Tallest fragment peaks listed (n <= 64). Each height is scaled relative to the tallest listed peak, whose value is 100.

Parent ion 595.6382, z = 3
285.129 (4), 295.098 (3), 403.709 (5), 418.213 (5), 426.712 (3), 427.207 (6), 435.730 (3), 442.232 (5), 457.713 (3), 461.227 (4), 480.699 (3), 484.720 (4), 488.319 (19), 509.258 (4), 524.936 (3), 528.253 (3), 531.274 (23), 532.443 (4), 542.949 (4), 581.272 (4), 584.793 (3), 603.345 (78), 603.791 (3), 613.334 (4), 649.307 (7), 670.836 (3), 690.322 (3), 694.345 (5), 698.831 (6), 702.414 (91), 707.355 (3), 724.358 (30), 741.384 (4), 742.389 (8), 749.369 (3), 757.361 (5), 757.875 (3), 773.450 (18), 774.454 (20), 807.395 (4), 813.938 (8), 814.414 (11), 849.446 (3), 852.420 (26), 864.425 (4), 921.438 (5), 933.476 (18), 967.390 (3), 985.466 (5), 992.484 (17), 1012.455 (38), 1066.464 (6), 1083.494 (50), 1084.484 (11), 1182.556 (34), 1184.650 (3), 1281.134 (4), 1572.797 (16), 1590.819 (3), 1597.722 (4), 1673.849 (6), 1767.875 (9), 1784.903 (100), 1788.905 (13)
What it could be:
  SALEHSVQC[+57.0215]AVDVK[+86.0368]R	highly likely, 90%
Modified residues: carbamidomethylation on C9 and hydroxyisobutyrylation on K14
Precursor mass error: +2.3 ppm
Explained intensity: 69%
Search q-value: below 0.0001
Taxon: Mus musculus
Measured neutral mass: 1783.893 Da
Order not fixed by the main ion series: E4-V7, K14-R15
Peak assignments:
y3 488.319
y4 603.345
y5 702.414
y6 773.450
y7 933.476
y8^2 531.274
y12^2 757.361
y13^3 542.949
y14^2 849.446
b7 724.358
b8 852.420
b8^2 426.712
b9 1012.455
b10 1083.494
b11 1182.556
b12^2 649.307
b13^2 698.831
b10-17 1066.464
b13-17^2 690.322
parent 1784.903

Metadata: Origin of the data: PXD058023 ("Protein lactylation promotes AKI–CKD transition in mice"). Sample origin: Mus musculus. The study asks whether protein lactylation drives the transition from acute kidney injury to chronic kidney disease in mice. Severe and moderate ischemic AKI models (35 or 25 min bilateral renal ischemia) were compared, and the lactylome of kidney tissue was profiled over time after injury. Conditions of this sample: material: kidney. Proteolysis: trypsin. Spectra were acquired on timsTOF Pro. Processing: isotope clusters collapsed and converted to charge 1; other peaks left as measured.